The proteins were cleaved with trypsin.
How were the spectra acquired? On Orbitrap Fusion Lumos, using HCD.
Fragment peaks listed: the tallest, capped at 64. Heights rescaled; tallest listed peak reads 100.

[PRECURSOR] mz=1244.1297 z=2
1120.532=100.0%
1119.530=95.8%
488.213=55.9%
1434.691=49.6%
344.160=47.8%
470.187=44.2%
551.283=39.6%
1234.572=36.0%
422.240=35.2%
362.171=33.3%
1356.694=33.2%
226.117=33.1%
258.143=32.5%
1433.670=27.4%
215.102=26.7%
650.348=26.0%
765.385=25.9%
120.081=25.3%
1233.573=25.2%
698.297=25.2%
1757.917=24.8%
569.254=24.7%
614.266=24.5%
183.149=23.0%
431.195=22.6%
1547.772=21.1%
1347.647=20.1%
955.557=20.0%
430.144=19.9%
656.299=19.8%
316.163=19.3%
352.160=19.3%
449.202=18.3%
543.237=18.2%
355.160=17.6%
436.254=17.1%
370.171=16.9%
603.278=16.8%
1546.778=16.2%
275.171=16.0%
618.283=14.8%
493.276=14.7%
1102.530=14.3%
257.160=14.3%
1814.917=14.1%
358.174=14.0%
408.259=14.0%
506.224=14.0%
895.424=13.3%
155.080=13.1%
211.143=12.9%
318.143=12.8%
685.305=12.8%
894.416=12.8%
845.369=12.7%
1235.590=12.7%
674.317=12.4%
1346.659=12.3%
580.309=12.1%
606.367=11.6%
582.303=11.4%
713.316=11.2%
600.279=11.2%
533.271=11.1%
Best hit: [+42.0106]-ATFSGPAGPILSLNPQEDVEFQK
Certainty: 99%
Modified residues: acetylation on the N-terminus
Calculated monoisotopic mass: 2486.2329 Da
Explained intensity: 68%
Backbone bonds with an ion: 16 of 22
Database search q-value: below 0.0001
Assignments:
- 120.08: immonium F
- 155.08: GP internal
- 183.15: PI-CO internal
- 211.14: PI internal
- 215.10: b2
- 226.12: PQ internal
- 257.16: y2-H2O
- 258.14: y2-NH3
- 275.17: y2
- 344.16: b3-H2O
- 355.16: PQE internal
- 362.17: b3
- 422.24: y3
- 431.20: b4-H2O
- 436.25: PAGPI internal
- 449.20: b4
- 470.19: PQED internal
- 488.21: b5-H2O
- 506.22: b5
- 533.27: y4-H2O
- 551.28: y4
- 569.25: PQEDV internal
- 603.28: b6
- 650.35: y5
- 656.30: b7-H2O
- 674.32: b7
- 698.30: PQEDVE internal
- 765.39: y6
- 894.42: y7
- 895.42: y7+i
- 1119.53: y9
- 1120.53: y9+i
- 1233.57: y10
- 1234.57: y10+i
- 1346.66: y11
- 1546.78: y13
- 1547.77: y13+i